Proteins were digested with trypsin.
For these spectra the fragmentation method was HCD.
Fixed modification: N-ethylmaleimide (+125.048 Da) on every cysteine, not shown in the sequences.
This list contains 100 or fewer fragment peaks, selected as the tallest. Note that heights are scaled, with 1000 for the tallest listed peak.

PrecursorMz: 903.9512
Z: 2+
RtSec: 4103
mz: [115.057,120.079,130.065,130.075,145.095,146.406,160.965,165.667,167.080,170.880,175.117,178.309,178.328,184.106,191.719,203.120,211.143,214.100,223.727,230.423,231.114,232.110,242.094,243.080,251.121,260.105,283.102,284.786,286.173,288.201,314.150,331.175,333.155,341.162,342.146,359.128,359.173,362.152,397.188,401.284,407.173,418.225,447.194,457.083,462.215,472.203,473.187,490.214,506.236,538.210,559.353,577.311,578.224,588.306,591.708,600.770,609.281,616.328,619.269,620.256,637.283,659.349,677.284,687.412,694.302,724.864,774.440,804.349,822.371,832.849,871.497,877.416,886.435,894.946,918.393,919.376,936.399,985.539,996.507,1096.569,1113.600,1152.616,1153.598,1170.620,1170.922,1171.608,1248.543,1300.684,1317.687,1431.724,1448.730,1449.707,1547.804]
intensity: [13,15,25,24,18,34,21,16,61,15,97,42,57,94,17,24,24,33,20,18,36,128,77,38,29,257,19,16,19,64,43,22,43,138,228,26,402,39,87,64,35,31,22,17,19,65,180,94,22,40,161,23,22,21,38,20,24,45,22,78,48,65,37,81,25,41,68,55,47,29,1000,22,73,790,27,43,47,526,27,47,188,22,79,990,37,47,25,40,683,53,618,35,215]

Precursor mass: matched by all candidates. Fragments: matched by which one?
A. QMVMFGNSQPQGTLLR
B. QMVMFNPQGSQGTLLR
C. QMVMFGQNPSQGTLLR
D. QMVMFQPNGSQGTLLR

QMVMFGQNPSQGTLLR, candidate C. Count the b and y ions that match: 18 for A, 17 for B, 23 for C and 17 for D.

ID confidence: 99%
What each peak is: Imm-F at 120.079 | y1 at 175.117 | int MV-CO at 203.120 | int MV at 231.114 | a2 at 232.110 | b2-H2O at 242.094 | b2-NH3 at 243.080 | b2 at 260.105 | y2 at 288.201 | a3 at 331.175 | int FGQ at 333.155 | b3-H2O at 341.162 | b3-NH3 at 342.146 | b3 at 359.173 | y3 at 401.284 | int FGQN at 447.194 | b4-H2O at 472.203 | b4-NH3 at 473.187 | b4 at 490.214 | y5 at 559.353 | b5-H2O at 619.269 | b5-NH3 at 620.256 | b5 at 637.283 | y12(2+) at 659.349 | b6-NH3 at 677.284 | y6 at 687.412 | b6 at 694.302 | y13(2+) at 724.864 | y7 at 774.440 | b7-H2O at 804.349 | b7 at 822.371 | y8 at 871.497 | parent-H2O(2+) at 894.946 | b8-H2O at 918.393 | b8-NH3 at 919.376 | b8 at 936.399 | y9 at 985.539 | y10-NH3 at 1096.569 | y10 at 1113.600 | y11-H2O at 1152.616 | y11-NH3 at 1153.598 | y11 at 1170.620 | b11 at 1248.543 | y12 at 1317.687 | y13-NH3 at 1431.724 | y13 at 1448.730 | y14 at 1547.804